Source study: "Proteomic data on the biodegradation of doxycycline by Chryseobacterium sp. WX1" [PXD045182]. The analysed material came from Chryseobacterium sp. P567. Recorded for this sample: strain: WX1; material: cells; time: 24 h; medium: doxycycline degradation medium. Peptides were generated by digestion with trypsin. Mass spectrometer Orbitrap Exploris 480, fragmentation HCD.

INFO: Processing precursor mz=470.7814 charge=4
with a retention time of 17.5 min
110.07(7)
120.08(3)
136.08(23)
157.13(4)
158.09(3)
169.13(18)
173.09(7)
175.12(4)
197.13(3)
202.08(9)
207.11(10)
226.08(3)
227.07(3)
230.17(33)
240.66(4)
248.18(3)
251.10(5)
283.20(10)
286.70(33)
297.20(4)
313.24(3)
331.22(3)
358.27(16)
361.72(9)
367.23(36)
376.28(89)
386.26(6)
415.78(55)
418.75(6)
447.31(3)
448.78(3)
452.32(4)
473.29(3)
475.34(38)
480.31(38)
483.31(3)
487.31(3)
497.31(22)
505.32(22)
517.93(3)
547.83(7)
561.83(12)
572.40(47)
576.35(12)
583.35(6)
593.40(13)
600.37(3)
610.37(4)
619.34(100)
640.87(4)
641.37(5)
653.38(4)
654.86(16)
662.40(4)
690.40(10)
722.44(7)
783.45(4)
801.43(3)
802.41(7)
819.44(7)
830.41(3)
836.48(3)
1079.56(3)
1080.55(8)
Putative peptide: (tmt)-KK(tmt)DYEDAPVK(tmt)
P(correct): 90%
Modifications: a TMT 6/10/11-plex tag on the N-terminus, a TMT 6/10/11-plex tag on K2 and a TMT 6/10/11-plex tag on K10
Mass error: -3.1 ppm
Bonds covered: 8 of 9
Order not shown by the fragments: K2-D3
Ion assignments: 136.08 is imm Y, 169.13 is int PV-CO, 197.13 is int PV, 230.17 is whole tag, 286.70 is y3++, 358.27 is b1+, 376.28 is y1+, 415.78 is b3++, 473.29 is int K(tmt)D, 475.34 is y2+, 497.31 is b4++, 561.83 is b5++, 572.40 is y3+, 619.34 is b6++, 654.86 is b7++